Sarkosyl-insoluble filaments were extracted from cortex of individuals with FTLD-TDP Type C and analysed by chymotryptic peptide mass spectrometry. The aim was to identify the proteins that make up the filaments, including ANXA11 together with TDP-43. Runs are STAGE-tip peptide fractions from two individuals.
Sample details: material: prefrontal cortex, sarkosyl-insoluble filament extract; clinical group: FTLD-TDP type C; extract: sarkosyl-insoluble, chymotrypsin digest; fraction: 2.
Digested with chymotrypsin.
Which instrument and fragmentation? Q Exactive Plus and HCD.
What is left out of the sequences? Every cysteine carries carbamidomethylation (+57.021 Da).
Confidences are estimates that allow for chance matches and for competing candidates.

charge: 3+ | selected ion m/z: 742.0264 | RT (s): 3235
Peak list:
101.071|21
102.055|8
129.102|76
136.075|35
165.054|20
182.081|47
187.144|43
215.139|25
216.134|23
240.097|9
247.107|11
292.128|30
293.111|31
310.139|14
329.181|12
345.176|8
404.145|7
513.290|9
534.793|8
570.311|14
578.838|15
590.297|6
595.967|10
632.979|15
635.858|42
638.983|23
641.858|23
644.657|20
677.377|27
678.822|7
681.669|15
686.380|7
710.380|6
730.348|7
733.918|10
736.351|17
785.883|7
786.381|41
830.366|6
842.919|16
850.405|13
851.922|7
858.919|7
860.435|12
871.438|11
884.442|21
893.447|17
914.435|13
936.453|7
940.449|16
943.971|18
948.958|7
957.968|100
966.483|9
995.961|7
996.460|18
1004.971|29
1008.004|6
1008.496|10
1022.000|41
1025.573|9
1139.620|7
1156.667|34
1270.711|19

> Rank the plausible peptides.
SKECPIDRSGRVADLTEQY, very strong

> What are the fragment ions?
957.97 [b17^2]; 182.08 [y1]; 187.14 [int(LT-CO)]; 786.38 [b14^2]; 1022.00 [b18^2]; 136.08 [imm Y]; 293.11 [y2-NH3]; 292.13 [y2-H2O]; 1004.97 [y17^2]; 215.14 [int(LT)]; 216.13 [b2]; 101.07 [imm Q]; 884.44 [b16-H2O^2]; 996.46 [y17-NH3^2]; 893.45 [b16^2]; 736.35 [prec-NH3^3]; 842.92 [b15^2]; 940.45 [y16^2]; 310.14 [y2]; 860.44 [y15^2]; 102.06 [imm E]; 345.18 [b3]; 948.96 [b17-H2O^2]; 995.96 [y17-H2O^2]; 851.92 [y15-NH3^2]; 830.37 [b7]